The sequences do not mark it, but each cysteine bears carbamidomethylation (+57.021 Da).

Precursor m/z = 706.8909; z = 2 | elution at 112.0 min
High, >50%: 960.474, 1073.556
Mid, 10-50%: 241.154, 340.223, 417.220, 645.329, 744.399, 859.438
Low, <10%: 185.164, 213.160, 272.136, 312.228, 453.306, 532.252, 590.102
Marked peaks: 417.22 (y3), 532.25 (y4), 645.33 (y5), 744.40 (y6), 960.47 (y8), 1073.56 (y9), 241.15 (b2), 340.22 (b3), 453.31 (b4), 272.14 (y2-NH3), 213.16 (a2), 312.23 (a3)
Likeliest peptide: (+27.99)-LVVITDVIDQNR - 0.90
Theoretical neutral mass: 1411.7671 Da
Mass error: +0.1 ppm
Bond coverage: 7 of 11
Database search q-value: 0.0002
Residues the ladder does not order: L1-V2, T5-D6, Q10-R12

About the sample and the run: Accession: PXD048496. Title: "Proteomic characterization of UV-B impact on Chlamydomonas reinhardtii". Organism: Chlamydomonas reinhardtii. Experimental condition: material: cells, membrane-enriched pellet; treatment: UV-B; time: 16 h; medium: High Salt Medium. Digestion of the proteins employed trypsin. Mass spectrometer used: Q Exactive HF.